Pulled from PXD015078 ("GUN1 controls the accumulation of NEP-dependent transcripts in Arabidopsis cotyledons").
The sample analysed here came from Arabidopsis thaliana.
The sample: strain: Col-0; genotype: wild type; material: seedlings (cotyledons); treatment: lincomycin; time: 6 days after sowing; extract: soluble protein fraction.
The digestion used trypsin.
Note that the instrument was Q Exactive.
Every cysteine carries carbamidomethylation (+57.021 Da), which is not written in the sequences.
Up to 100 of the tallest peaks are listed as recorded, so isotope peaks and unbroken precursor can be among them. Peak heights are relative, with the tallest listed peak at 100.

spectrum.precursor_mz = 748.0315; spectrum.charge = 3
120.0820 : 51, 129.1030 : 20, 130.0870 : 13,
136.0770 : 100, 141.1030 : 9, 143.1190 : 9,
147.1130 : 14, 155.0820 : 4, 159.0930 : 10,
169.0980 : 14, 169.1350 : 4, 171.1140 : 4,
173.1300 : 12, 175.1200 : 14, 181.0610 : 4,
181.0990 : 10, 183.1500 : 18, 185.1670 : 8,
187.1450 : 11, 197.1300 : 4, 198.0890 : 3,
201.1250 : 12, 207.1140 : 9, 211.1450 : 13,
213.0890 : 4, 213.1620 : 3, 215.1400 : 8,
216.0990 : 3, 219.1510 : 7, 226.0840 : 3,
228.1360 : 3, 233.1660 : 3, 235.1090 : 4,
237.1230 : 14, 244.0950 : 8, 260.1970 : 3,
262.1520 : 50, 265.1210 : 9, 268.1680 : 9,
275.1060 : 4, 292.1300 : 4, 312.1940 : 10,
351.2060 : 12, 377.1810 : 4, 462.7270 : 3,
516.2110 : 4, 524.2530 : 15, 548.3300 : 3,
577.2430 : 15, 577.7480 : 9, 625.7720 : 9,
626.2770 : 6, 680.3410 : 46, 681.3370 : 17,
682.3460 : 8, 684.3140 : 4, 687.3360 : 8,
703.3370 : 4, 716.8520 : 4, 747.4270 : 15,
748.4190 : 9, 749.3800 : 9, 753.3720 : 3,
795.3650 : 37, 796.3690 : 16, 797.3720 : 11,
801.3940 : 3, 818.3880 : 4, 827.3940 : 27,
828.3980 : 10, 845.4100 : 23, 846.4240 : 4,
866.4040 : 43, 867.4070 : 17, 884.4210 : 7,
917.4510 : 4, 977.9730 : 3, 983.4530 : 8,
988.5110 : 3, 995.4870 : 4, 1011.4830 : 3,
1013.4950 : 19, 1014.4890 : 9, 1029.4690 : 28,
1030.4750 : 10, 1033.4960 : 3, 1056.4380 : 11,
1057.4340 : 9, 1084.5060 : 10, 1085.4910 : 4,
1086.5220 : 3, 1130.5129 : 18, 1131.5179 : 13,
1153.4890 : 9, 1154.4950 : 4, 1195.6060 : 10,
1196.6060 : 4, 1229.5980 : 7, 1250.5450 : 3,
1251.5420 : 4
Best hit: PITPDYGTPAVTYADGVFDSR (99%)
Mods: none
Monoisotopic mass: 2241.0590 Da
Share of listed intensity explained: 68%
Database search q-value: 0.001
Stretches of unproven order: P1-I2, P4-Y6, G7-T8, P9-A10, G16-V17
Ions assigned:
136.08  imm Y
120.08  imm F
262.15  y2
680.34  y6
866.40  y8
795.37  y7
1029.47  y9
827.39  b8-H2O
845.41  b8
1013.50  b10
1130.51  y10
183.15  a2
867.41  y8+i
796.37  y7+i
524.25  y4
237.12  internal-TY-CO
169.10  internal-PA
175.12  y1
211.15  b2
1131.52  y10+i
201.13  internal-VT
173.13  internal-VT-CO
187.15  internal-IT-CO
797.37  y7+2i
1195.61  b12-H2O
1030.48  y9+i
828.40  b8-H2O+i
312.19  b3
143.12  internal-AV-CO
207.11  internal-YA-CO
268.17  internal-PAV
265.12  internal-TY
141.10  internal-PA-CO
244.10  internal-ADG
215.14  internal-IT
687.34  b6
1229.60  y11
171.11  internal-AV
1196.61  b12-H2O+i
995.49  b10-H2O
213.09  internal-PD
235.11  internal-YA
377.18  y3
197.13  internal-IT-H2O